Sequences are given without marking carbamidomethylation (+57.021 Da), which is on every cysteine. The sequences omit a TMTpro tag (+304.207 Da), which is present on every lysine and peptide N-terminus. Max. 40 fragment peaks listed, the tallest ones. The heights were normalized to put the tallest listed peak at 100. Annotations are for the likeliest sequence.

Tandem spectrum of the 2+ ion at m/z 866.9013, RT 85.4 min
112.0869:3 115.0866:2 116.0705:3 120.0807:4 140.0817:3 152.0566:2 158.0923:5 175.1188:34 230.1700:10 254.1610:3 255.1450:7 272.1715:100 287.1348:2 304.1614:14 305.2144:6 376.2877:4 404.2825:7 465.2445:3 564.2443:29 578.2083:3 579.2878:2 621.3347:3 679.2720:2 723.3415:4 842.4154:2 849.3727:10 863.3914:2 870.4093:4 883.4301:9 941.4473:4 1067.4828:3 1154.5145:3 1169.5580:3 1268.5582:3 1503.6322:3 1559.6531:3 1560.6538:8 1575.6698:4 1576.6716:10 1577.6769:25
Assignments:
  175.12 y1
  564.24 y4
  304.16 y2
  305.21 intact tag
  158.09 y1-NH3
  941.45 b6
  120.08 immonium F
  870.41 b5
  723.34 b4
  1169.56 b8
  112.09 immonium R-NH3
  465.24 b1
  1067.48 y9
  1154.51 y10
  1268.56 y11
  287.13 y2-NH3
  863.39 y7
  679.27 y5
  842.42 a5
  579.29 b2
Peptide call: CNSGFALDMEER (secure)
Modified residues: only the fixed ones
Chemical formula: C65[13C]7H114N18[15N]2O25S2
Cleavages seen: 10 of 11
From protein: Fibrillin-2 (FBN2, P35556)
Position in protein: 1100-1111
Protein's organism: Homo sapiens
Observed mass: 1731.788 Da
Order taken from the database: M9-E10

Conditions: The biological material was derived from Homo sapiens. Digest: trypsin. Mass spectrometer Orbitrap Exploris 480, fragmentation HCD.